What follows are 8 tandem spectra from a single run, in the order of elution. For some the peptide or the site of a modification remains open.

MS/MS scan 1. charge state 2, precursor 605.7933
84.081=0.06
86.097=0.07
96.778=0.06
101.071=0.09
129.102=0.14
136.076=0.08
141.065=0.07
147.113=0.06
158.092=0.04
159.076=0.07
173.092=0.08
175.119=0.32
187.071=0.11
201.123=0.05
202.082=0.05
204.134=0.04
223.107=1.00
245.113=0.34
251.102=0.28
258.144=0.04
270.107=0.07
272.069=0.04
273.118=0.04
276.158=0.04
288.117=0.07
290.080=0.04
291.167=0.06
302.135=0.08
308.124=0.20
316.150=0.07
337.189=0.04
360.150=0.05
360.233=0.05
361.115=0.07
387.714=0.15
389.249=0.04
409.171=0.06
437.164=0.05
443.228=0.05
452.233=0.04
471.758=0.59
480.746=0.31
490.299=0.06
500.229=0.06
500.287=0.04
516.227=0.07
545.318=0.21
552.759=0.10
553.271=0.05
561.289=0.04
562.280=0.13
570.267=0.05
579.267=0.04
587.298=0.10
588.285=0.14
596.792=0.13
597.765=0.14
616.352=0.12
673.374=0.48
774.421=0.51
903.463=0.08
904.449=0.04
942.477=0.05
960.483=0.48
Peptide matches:
1. SYGETGAGQK[+57.0215]R: highly likely, 90%
Calculated mass: 1209.5738 Da; Intensity explained: 64%
Ions assigned: Imm-Q at 101.07, Imm-Y at 136.08, internal TG-H2O at 141.07, y1-NH3 at 158.09, internal TG at 159.08, y1 at 175.12, internal GE at 187.07, a2 at 223.11, b2 at 251.10, internal GET-H2O at 270.11, internal GET at 288.12, b3 at 308.12, y6^2 at 337.19, y2 at 360.23, y7^2 at 387.71, a4 at 409.17, b4 at 437.16, y8-H2O^2 at 443.23, y8^2 at 452.23, y9^2 at 480.75, y4 at 545.32, y10-H2O^2 at 553.27, y10^2 at 562.28, p-H2O^2 at 596.79, y5 at 616.35, y6 at 673.37, y7 at 774.42, y8 at 903.46, y9-H2O at 942.48, y9 at 960.48

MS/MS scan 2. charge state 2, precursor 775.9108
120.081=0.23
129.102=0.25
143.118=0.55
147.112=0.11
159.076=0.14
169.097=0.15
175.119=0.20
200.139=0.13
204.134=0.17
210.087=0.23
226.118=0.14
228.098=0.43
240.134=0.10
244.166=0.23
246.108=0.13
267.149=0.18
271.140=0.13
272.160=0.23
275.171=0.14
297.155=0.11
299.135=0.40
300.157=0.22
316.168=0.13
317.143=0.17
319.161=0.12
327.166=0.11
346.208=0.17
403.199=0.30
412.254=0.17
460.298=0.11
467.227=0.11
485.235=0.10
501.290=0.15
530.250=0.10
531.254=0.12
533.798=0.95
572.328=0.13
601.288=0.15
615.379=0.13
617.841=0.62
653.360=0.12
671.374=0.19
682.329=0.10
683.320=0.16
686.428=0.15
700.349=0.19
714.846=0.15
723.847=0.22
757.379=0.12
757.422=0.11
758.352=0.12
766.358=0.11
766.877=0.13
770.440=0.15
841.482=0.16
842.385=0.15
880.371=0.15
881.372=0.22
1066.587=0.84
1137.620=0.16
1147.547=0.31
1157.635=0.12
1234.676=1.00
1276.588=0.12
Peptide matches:
1. ASSAPAPQAVTSAPAPK: almost certain, 99%
Calculated mass: 1549.8100 Da; Intensity explained: 53%
Ions assigned: y1-H2O at 129.10, y1 at 147.11, b2 at 159.08, internal AP at 169.10, internal PQ at 226.12, b3-H2O at 228.10, internal APA at 240.13, y2 at 244.17, b3 at 246.11, internal AVT at 272.16, internal APQ at 297.16, b4-H2O at 299.14, b4 at 317.14, internal SAPA at 327.17, y4 at 412.25, b6-H2O at 467.23, b6 at 485.24, y11^2 at 533.80, y13^2 at 617.84, y14^2 at 653.36, y7 at 671.37, y8 at 770.44, y9 at 841.48, y11 at 1066.59, y12 at 1137.62, y13 at 1234.68

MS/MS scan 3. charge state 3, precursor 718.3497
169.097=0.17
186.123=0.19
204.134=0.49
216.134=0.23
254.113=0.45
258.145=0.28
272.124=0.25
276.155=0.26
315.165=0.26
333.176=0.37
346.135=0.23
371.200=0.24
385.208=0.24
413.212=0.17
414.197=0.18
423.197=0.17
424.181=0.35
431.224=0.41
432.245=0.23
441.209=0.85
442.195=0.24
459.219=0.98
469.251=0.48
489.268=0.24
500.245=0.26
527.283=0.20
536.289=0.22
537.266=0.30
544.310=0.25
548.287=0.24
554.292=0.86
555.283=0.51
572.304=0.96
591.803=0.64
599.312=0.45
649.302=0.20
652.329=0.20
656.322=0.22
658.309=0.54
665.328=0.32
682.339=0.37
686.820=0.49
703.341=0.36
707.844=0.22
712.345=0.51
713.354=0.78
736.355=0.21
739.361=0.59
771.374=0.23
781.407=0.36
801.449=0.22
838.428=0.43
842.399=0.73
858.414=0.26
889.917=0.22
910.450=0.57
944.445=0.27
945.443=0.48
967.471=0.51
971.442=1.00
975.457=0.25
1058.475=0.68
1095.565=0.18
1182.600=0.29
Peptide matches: not identified

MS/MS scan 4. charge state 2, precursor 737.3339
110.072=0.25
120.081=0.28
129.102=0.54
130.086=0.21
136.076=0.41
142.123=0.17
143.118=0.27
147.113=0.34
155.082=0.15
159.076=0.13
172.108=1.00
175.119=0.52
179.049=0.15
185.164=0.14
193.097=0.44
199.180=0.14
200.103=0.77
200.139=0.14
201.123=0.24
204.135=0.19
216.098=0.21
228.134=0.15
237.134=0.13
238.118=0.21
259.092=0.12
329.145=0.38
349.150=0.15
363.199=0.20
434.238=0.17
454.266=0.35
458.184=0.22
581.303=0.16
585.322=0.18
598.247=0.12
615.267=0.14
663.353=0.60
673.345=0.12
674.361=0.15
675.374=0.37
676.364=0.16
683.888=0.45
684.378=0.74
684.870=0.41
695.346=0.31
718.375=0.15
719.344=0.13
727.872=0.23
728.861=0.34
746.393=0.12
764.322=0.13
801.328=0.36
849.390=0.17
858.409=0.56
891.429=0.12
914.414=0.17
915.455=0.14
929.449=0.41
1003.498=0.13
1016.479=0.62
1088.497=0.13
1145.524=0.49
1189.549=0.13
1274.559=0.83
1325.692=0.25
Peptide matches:
1. [+57.0215]-AAEESAYNFASTR: more likely than not, 70%
Ions assigned: Imm-F at 120.08, Imm-Y at 136.08, internal SA at 159.08, a2 at 172.11, y1 at 175.12, b2 at 200.10, internal EE at 259.09, b3 at 329.15, internal AYN at 349.15, y3 at 363.20, y4 at 434.24, b4 at 458.18, y5 at 581.30, b6-H2O at 598.25, y6 at 695.35, y7 at 858.41, y8 at 929.45, y9 at 1016.48, y10 at 1145.52, y11 at 1274.56

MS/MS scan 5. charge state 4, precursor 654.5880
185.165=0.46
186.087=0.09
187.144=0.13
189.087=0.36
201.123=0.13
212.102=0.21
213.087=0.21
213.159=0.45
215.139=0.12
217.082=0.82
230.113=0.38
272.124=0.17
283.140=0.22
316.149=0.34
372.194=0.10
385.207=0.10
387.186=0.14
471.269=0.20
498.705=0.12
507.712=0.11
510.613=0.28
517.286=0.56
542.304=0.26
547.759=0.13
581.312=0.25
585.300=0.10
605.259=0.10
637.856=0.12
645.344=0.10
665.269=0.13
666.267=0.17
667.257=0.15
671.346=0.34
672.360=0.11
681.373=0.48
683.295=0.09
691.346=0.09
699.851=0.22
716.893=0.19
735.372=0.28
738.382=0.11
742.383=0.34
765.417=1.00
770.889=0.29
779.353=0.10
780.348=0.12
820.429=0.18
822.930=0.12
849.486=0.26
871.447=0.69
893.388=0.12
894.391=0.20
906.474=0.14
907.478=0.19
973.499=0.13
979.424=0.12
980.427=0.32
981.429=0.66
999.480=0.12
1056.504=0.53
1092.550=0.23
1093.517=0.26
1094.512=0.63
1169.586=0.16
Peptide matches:
1. TSTLPNASTPDPASLQPSVRPGAHGR selected as M+1: more likely than not, 75%
2. TSTLPN[+0.9840]ASTPDPASLQPSVRPGAHGR: less likely, 10%
The 1 Da shift has two readings: isotope or deamidation.
Ions assigned (best match): b2 at 189.09, b3-H2O at 272.12, internal PNA at 283.14, b4-H2O at 385.21, y15^3 at 510.61, y10^2 at 517.29, y11^2 at 581.31, y12^2 at 637.86, y13^2 at 681.37, y14^2 at 716.89, y15^2 at 765.42, y16^2 at 822.93, y8 at 849.49

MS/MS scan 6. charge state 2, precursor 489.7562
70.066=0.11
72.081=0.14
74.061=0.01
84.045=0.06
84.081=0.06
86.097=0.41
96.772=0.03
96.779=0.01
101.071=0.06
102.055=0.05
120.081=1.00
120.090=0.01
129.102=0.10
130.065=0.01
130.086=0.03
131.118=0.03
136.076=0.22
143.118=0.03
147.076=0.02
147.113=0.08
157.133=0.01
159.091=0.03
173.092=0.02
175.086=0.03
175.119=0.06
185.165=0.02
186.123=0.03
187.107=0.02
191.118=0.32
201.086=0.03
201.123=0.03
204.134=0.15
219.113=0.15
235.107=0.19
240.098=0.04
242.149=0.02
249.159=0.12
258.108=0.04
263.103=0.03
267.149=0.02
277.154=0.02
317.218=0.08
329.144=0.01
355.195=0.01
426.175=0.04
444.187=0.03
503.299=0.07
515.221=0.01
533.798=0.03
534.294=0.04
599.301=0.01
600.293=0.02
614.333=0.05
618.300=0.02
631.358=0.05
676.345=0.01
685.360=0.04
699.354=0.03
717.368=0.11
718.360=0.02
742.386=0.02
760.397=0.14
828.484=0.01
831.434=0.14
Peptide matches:
1. FAEQWLGK: almost certain, 99%
Calculated mass: 977.4971 Da; Intensity explained: 69%
Ions assigned: Imm-E-H2O at 84.05, Imm-K-NH3 at 84.08, Imm-L/I at 86.10, Imm-Q at 101.07, Imm-E at 102.06, Imm-F at 120.08, y1-H2O at 129.10, y1-NH3 at 130.09, y1 at 147.11, Imm-W at 159.09, internal AE-CO at 173.09, y2-H2O at 186.12, y2-NH3 at 187.11, a2 at 191.12, internal AE at 201.09, y2 at 204.13, b2 at 219.11, internal EQ-H2O at 240.10, internal EQ at 258.11, y3 at 317.22, internal AEQ at 329.14, internal EQW-H2O at 426.18, internal EQW at 444.19, y4 at 503.30, internal AEQW at 515.22, y5-NH3 at 614.33, y5 at 631.36, y6-H2O at 742.39, y6 at 760.40, y7 at 831.43

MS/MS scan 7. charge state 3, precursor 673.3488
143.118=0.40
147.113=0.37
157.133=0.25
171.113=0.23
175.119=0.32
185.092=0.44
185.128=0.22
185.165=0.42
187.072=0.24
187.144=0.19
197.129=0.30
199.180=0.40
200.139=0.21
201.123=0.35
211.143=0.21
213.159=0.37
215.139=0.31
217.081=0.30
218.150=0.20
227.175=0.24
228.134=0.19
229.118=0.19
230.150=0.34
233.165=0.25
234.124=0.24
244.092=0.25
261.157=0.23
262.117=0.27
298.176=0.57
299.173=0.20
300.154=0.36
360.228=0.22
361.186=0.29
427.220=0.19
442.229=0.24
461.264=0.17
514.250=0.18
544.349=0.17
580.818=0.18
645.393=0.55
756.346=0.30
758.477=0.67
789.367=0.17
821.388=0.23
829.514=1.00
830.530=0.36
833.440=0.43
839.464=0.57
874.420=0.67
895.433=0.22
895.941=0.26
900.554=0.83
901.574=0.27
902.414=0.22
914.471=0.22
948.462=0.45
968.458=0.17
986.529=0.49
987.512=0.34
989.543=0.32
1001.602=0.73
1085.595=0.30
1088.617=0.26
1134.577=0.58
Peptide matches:
1. GEIAAINGLDLDGSDLSLNK selected as M+3: more likely than not, 70%
2. GEIAAIN[+0.9840]GLDLDGSDLSLNK selected as M+2: less likely, 20%
The 1 Da shift has two readings: isotope or deamidation.
Ions assigned (best match): y1 at 147.11, b2 at 187.07, y2 at 261.16, b3 at 300.15, b5 at 442.23, y8 at 833.44, b9 at 839.46, y9 at 948.46

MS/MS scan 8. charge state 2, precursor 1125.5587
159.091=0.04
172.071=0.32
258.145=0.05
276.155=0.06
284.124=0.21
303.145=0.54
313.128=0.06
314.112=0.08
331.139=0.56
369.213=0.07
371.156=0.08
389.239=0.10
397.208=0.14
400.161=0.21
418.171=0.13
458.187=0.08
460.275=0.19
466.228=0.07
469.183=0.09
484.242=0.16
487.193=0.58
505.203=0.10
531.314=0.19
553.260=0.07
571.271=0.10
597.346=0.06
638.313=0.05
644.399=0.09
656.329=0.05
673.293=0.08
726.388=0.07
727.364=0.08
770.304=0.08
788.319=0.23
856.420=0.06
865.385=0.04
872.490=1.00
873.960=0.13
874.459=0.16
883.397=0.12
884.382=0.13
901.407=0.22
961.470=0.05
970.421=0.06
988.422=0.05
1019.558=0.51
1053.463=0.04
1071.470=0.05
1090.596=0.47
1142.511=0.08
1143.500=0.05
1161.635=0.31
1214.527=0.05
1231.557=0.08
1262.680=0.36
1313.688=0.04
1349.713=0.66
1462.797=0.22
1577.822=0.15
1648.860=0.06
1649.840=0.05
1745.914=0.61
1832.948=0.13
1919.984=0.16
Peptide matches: none found

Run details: The sample: organism: Synechococcus; treatment: cyanophage infection. Peptides were produced with trypsin as the protease. Instrument: Q Exactive, HCD.